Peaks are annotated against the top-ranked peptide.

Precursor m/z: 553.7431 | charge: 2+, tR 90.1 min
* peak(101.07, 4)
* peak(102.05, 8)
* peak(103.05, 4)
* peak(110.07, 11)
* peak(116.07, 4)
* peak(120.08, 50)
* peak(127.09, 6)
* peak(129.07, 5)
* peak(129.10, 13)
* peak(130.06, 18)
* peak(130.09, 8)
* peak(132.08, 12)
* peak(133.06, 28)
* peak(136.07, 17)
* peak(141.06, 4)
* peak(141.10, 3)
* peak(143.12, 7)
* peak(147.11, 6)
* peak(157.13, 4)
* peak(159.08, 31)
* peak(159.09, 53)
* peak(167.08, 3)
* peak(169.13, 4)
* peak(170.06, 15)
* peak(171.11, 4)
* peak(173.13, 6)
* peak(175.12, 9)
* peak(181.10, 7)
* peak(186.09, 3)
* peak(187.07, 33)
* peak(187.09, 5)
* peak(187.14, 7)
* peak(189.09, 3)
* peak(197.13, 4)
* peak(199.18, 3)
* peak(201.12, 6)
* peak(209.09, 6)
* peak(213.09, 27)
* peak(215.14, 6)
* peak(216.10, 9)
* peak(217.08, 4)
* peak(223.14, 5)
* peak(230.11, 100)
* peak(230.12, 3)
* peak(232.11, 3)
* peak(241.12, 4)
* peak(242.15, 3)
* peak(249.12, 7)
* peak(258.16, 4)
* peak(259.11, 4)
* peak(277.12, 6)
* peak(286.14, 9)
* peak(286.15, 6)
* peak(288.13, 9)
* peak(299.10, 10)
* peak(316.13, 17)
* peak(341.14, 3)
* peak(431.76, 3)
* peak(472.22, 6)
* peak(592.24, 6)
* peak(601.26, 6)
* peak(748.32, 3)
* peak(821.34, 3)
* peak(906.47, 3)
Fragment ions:
102.05: imm(E)
120.08: imm(F)
133.06: y1
143.12: int(AV-CO)
159.08: a2
159.09: imm(W)
171.11: int(AV)
187.07: b2
213.09: y2-NH3
230.11: y2
249.12: int(EF-CO)
258.16: int(VW-CO)
259.11: int(EF-H2O)
277.12: int(EF)
286.14: b3
286.15: int(VW)
288.13: int(WE-CO)
316.13: int(WE)
341.14: y3-H2O
472.22: b4
592.24: int(WEFE)
601.26: b5
748.32: b6
821.34: y6
Top candidate: DAVWEFEPN
Posterior probability: 99%
Other candidates: none in contention
Modifications: none
Calculated mass: 1105.4716 Da
Error: +0.0 ppm
Explained intensity: 63%
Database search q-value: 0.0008
Protein: H(+)-transporting two-sector ATPase (bma-vha-13, A0A0J9XZN0)
Organism: Brugia malayi

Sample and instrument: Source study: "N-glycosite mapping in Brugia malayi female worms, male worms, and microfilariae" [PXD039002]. Species of origin: Brugia malayi. Sample details: material: microfilariae; time: microfilariae; treatment: PNGase F deglycosylation in 18O water; extract: total tryptic peptides (no enrichment). Cleavage enzyme: trypsin. Recorded with HCD fragmentation (instrument: Q Exactive).